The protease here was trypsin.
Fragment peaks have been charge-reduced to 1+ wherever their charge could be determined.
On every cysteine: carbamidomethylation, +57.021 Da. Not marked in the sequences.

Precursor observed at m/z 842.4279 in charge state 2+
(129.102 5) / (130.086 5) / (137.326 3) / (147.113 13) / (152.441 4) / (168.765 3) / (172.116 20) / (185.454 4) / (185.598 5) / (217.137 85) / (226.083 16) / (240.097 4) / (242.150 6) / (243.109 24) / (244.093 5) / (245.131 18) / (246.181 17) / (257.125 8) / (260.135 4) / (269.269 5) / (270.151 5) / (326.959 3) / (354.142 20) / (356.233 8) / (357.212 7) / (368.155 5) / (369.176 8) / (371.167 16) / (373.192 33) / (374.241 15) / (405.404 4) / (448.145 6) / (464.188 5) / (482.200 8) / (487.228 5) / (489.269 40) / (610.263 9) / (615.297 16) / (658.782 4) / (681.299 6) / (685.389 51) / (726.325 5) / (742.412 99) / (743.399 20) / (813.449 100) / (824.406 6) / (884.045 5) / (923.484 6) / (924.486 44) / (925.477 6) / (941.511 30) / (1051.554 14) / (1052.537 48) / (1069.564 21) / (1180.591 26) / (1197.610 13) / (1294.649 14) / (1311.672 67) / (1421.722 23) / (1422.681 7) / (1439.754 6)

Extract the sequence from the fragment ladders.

Charge 2+ and m/z 842.4279 put the neutral mass of the precursor at 1682.841 Da.

y ladder as read from the C-terminus, with water plus a proton (19.018) as the base:
y1 147.113: +128.095 = K
y2 246.181: +99.068 = V
y3 374.241: +128.060 = Q
y4 489.269: +115.028 = D
y6 685.389: +196.120 = a gap that could be P + V
y7 742.412: +57.023 = G
y8 813.449: +71.037 = A
y9 941.511: +128.062 = Q
y10 1069.564: +128.053 = Q
y11 1197.610: +128.046 = Q
y12 1311.672: +114.062 = N
The gap from the last y ion to the whole peptide (MH+) is 372.18, which corresponds to possibly W + W

b series, read from the N-terminus, beginning at a proton (1.007):
b2 245.131: +244.124 = a gap that could be F + P, or L/I + M
b3 373.192: +128.061 = Q
b4 487.228: +114.036 = N
b5 615.297: +128.069 = Q

Result: (244.124 Da)QNQQQAG(196.120 Da)DQVK, incomplete where a mass is shown.

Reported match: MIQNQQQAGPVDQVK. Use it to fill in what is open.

- MI: calculated 244.125, observed 244.124
- PV: calculated 196.121, observed 196.120
Total: 1682.841 Da calculated, 1682.841 Da from the precursor.

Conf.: secure
Peaks accounted for:
129.102: y1-18
130.086: y1-17
147.113: y1
217.137: a2
242.150: internal IQ
243.109: internal QN
244.093: internal DQ
245.131: b2
246.181: y2
257.125: internal QQ
357.212: y3-17
369.176: internal GPVD
371.167: internal QNQ
373.192: b3
374.241: y3
487.228: b4
489.269: y4
615.297: b5
685.389: y6
726.325: b6-17
742.412: y7
813.449: y8
923.484: y9-18
924.486: y9-17
941.511: y9
1051.554: y10-18
1052.537: y10-17
1069.564: y10
1180.591: y11-17
1197.610: y11
1294.649: y12-17
1311.672: y12
1421.722: y13-18
1422.681: y13-17